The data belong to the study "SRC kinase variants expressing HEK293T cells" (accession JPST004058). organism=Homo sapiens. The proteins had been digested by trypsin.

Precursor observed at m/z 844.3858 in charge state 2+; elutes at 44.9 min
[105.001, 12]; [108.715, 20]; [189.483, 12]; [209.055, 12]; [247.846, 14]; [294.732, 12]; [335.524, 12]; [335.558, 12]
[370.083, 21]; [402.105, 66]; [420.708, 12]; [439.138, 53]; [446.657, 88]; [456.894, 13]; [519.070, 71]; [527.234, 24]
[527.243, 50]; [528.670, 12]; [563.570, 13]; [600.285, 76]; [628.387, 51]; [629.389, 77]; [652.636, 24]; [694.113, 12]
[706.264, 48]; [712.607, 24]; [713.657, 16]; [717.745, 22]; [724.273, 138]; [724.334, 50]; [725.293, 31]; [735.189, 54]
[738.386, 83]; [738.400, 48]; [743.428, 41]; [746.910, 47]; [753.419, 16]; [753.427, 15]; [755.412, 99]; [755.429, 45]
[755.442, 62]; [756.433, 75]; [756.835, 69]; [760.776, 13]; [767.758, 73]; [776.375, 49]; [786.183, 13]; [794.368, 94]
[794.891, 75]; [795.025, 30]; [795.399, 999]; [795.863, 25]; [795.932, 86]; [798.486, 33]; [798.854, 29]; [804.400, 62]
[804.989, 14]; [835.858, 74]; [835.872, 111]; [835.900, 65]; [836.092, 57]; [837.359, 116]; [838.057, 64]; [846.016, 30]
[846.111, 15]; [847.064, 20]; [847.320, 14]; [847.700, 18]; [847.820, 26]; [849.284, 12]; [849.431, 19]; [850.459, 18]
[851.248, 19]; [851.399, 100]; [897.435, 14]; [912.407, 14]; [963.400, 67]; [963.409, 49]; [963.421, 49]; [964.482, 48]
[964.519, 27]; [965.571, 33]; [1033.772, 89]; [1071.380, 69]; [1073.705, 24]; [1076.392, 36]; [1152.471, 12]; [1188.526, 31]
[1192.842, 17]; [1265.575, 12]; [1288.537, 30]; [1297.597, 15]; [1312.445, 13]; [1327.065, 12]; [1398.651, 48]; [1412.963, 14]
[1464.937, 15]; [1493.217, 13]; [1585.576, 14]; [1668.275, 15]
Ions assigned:
y6 794.368
y7 +G 851.399
y8 +I 964.482
b3 +DRS[Phospho] 439.138
b5 +WV 724.273
b6 +I 837.359
y6-H2O 776.375
y7-H3PO4 753.427
y9-H3PO4 965.571
b4-H3PO4 527.234
b5-H2O 706.264
b8-H3PO4 963.409
precursor-H3PO4 2+ 795.399
precursor-NH3 2+ 835.872
Best hit: DRS[Phospho]WVIGS[Phospho]PEILR 99%
PTMs: phosphorylation on S3 and phosphorylation on S8
Calculated mass: 1686.7532 Da
Mass error: +2.3 ppm
Explained intensity: 38%
Bonds covered: 4 of 12
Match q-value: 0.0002
Protein match: Microtubule-associated serine/threonine-protein kinase 2 (MAST2, Q6P0Q8)
Species: Homo sapiens
Observed mass: 1686.757 Da